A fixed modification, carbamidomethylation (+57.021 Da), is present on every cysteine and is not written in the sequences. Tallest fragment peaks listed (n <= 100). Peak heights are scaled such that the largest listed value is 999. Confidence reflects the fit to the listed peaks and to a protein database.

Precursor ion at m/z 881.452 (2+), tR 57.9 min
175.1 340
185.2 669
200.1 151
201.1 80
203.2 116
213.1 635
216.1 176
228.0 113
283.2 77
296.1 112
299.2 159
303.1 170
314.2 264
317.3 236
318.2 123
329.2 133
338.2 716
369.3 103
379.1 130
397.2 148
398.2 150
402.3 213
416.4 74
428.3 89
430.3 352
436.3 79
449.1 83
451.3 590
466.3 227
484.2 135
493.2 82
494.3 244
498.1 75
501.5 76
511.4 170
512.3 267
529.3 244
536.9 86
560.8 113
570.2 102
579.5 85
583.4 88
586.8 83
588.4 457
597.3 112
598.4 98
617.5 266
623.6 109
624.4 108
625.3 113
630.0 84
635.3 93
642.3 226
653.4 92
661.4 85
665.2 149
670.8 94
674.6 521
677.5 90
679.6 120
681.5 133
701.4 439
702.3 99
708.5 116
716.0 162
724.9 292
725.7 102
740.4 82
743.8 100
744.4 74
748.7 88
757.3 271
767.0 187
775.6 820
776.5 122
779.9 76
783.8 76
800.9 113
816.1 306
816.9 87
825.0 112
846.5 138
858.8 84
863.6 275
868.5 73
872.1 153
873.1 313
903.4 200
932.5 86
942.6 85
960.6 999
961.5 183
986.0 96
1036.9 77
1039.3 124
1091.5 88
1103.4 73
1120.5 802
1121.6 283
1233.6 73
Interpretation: IVTTNICGSDLHIYR
Confidence in the match: confident, 99%
PTMs: only the fixed ones
Chemical formula: C76H124N22O24S
Theoretical neutral mass: 1760.8880 Da
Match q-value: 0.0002
Measured neutral mass: 1760.889 Da
Identified fragments:
175.1: y1
338.2: y2
451.3: y3
588.4: y4
701.4: y5
903.4: y7
960.6: y8
1120.5: y9
560.8: y9++
1233.6: y10
617.5: y10++
674.6: y11++
724.9: y12++
775.6: y13++
825.0: y14++
213.1: b2
314.2: b3
529.3: b5
642.3: b6
1103.4: y9-NH3
296.1: b3-H2O
397.2: b4-H2O
511.4: b5-H2O
512.3: b5-NH3
625.3: b6-NH3
185.2: a2
702.3: y5 isotope
961.5: y8 isotope
1121.6: y9 isotope

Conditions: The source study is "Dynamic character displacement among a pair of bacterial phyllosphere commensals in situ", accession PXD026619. Species in the dataset: Rhizobium sp. Leaf68 and Sphingomonas sp. Leaf257. Protease: trypsin. The instrument was Orbitrap Fusion, and the fragmentation method was HCD. Fragment tolerance: 0.5 m/z.